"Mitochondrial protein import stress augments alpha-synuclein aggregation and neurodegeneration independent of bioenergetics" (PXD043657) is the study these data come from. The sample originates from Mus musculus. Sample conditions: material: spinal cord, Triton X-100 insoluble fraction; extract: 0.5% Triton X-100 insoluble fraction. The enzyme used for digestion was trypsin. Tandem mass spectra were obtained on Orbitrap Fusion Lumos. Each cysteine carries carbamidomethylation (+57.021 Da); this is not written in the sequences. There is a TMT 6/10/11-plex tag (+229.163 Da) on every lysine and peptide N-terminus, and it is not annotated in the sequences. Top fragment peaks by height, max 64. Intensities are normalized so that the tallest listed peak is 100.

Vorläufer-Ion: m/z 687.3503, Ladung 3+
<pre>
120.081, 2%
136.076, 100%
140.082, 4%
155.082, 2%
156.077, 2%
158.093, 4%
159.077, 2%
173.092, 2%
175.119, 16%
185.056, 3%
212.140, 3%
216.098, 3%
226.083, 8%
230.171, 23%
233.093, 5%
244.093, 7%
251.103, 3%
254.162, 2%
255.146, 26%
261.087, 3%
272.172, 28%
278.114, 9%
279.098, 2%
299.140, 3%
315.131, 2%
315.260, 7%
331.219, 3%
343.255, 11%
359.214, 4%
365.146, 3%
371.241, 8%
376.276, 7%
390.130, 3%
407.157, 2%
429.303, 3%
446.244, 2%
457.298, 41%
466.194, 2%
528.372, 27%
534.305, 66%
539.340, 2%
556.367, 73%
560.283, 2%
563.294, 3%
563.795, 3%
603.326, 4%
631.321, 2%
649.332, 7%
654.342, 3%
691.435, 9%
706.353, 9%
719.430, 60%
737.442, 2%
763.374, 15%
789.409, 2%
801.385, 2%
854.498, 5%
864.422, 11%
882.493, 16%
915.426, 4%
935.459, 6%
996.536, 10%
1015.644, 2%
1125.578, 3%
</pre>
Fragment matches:
- y1 +R, 175.12
- y2 +P, 272.17
- y3 +V, 371.24
- y4 +Y, 534.31
- y5 +N(deam), 649.33
- y6 +G, 706.35
- y7 +G, 763.37
- y8 +T, 864.42
- y9 +A, 935.46
- b1 +I, 343.26
- b2 +N, 457.30
- b3 +V, 556.37
- b4 +Y, 719.43
- b5 +Y, 882.49
- b6 +N, 996.54
- b7 +E, 1125.58
- y1-NH3, 158.09
- y2-H2O, 254.16
- y2-NH3, 255.15
- b3-NH3, 539.34
- a1, 315.26
- a2, 429.30
- a3, 528.37
- a4, 691.44
- a5, 854.50
- internal AT-H2O, 155.08
- internal TG, 159.08
- internal AT, 173.09
- internal TGG, 216.10
- internal NE-H2O, 226.08
- internal NE, 244.09
- internal N(deam)Y-CO, 251.10
- internal YN, 278.11
- internal N(deam)Y, 279.10
- internal NEA, 315.13
- internal YNE, 407.16
- imm Y, 136.08
- whole tag, 230.17
Top candidate: INVYYNEATGGN(deam)YVPR [99%]
Modifications: deamidation on N12
Formula: C90[13C]4H139N22[15N]O29
Calculated monoisotopic mass: 2059.0214 Da
Precursor mass error: +3.7 ppm
Explained intensity: 89%
Bonds covered: 15 of 15
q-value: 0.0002
From protein: Tubulin beta-4A chain (Tubb4a, Q9D6F9)
Species: Mus musculus
Neutral mass: 2059.029 Da
Residues the ladder does not order: none